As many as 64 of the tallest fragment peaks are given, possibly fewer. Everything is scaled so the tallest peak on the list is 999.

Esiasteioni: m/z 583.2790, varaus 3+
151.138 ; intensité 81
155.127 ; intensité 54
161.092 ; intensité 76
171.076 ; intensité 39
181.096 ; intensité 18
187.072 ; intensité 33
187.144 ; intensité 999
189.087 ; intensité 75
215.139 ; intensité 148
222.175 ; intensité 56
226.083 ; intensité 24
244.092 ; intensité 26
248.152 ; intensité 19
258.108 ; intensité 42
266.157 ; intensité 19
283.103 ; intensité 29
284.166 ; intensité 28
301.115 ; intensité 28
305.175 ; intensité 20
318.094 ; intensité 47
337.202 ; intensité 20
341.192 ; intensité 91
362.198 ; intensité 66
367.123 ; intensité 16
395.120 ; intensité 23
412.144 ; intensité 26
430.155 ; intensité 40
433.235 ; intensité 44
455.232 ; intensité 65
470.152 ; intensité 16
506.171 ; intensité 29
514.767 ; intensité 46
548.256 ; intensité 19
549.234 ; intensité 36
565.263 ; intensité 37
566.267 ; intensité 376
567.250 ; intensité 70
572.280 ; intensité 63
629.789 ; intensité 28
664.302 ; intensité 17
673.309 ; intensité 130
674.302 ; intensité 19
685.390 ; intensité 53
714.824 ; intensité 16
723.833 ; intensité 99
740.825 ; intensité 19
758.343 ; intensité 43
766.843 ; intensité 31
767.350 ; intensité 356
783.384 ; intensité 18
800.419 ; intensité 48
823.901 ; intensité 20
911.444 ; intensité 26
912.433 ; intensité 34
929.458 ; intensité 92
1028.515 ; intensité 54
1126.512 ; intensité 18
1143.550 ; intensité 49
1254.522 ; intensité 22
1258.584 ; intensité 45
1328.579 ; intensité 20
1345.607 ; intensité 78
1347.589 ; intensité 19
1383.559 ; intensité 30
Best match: TLSTSDDVEDR[Label:13C(6)]ENEK[Label:2H(4)]
Estimated confidence: 99%
Runners-up: none
Modifications: a heavy SILAC label on R11 and a SILAC label on K15
Theoretical neutral mass: 1746.8153 Da
Precursor mass error: -0.1 ppm
Intensity explained: 66%
Taxon: Homo sapiens
Neutral mass: 1746.815 Da
Residues whose order the peaks leave open: R11-E14
Fragment ions:
y1 151.14
y5 685.39
y6 800.42
y7 929.46
y8 1028.52
y8^2 514.77
y9 1143.55
y9^2 572.28
y10 1258.58
y10^2 629.79
y11 1345.61
y11^2 673.31
y12^2 723.83
y13^2 767.35
y14^2 823.90
b2 215.14
y6-NH3 783.38
y7-H2O 911.44
y7-NH3 912.43
y11-NH3 1328.58
y11-H2O^2 664.30
y12-H2O^2 714.82
y13-H2O^2 758.34
a2 187.14
int. ST-CO 161.09
int. ST-H2O 171.08
int. ST 189.09
int. EN-H2O 226.08
int. EN 244.09
int. SDD 318.09

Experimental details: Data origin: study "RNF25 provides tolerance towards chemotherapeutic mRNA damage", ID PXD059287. The sample derives from Homo sapiens. Sample details: strain: HAP1; material: cells; dose: 5 µM; time: 4 hours; extract: diGly (ubiquitin remnant) peptide enrichment. Proteins were proteolysed with trypsin. The measurements used Q Exactive Plus as the mass spectrometer and HCD for fragmentation.